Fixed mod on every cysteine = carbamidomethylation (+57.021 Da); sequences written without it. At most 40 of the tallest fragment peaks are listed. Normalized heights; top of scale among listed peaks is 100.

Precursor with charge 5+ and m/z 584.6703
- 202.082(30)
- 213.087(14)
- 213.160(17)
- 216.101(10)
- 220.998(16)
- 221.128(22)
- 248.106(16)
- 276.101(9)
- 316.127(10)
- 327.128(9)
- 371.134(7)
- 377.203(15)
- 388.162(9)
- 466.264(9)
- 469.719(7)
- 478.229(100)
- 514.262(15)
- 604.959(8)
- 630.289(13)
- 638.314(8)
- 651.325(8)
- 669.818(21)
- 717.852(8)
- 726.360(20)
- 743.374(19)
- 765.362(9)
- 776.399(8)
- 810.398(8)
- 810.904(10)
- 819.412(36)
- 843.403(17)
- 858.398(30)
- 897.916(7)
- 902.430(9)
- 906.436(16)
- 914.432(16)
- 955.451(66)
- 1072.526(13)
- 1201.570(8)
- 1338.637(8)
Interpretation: NWVERNSYSCSVVHEGLHNHHTT[Formyl]K - 20%; else NWVERNSYSCSVVHEGLHNHHT[Formyl]TK - 20%; else another sequence or form - 60%
Measured neutral mass: 2918.315 Da
Assignments (best match): 377.203: y3, 514.262: y4, 651.325: y5, 669.818: y11++, 765.362: y6, 902.430: y7, 1072.526: y9, 1201.570: y10, 1338.637: y11

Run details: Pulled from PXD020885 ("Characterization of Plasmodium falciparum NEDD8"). Taxonomy: Saccharomyces cerevisiae. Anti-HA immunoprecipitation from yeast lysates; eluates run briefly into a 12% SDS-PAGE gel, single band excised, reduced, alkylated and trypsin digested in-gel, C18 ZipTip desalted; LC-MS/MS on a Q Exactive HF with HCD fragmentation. Recorded for this sample: strain: BY4741; material: anti-HA immunoprecipitate of cell lysate; genotype: rub1 deletion expressing HA-tagged yeast Rub1; treatment: anti-HA immunoprecipitation; medium: YPD; extract: in-gel tryptic digest. The peptides result from digestion with trypsin. Instrument: Q Exactive HF; fragmentation: HCD.